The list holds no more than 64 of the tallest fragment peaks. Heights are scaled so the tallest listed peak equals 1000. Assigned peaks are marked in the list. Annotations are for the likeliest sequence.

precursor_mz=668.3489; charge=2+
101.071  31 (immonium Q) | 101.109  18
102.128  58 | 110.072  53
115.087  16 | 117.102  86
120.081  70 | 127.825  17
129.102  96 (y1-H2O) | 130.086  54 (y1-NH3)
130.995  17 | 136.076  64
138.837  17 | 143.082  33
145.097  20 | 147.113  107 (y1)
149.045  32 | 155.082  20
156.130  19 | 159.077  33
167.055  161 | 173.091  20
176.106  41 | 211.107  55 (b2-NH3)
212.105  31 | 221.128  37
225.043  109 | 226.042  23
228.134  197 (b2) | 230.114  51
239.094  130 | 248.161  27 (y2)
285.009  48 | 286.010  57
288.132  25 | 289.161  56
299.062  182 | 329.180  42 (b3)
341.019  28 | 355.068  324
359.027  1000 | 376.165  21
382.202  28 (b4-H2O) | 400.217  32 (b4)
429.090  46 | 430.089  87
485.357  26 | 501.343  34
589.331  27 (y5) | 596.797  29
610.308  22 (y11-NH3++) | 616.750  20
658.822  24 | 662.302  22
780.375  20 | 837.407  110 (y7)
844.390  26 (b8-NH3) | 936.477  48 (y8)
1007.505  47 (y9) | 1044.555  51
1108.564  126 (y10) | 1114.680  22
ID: VQTAVTM[+15.9949]NQVTK - 0.99
Modified residues: oxidation on M7 | Chemical formula: C55H98N16O20S | Monoisotopic mass: 1334.6864 Da | Matched intensity: 25% | Cleavages seen: 7 of 11 | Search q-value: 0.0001 | From protein: Charged multivesicular body protein 1b (chmp1b, Q7ZVB1) | Measured neutral mass: 1334.683 Da | Order not shown by the fragments: V1-Q2, T6-M7, N8-V10

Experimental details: Sample organism: Danio rerio. The study tests how loss of Opa1, the gene behind autosomal optic atrophy, affects mitochondrial proteins in vivo, using zebrafish opa1 crispant larvae. Heads of opa1 crispant and buffer-injected control larvae at about 123 hours post fertilisation were compared by label-free proteomics. Sample conditions: material: larval heads. Enzyme: trypsin. These spectra were measured on Q Exactive. These are deconvoluted peaks, so an ion of higher charge, the precursor included, can appear at its 1+ m/z.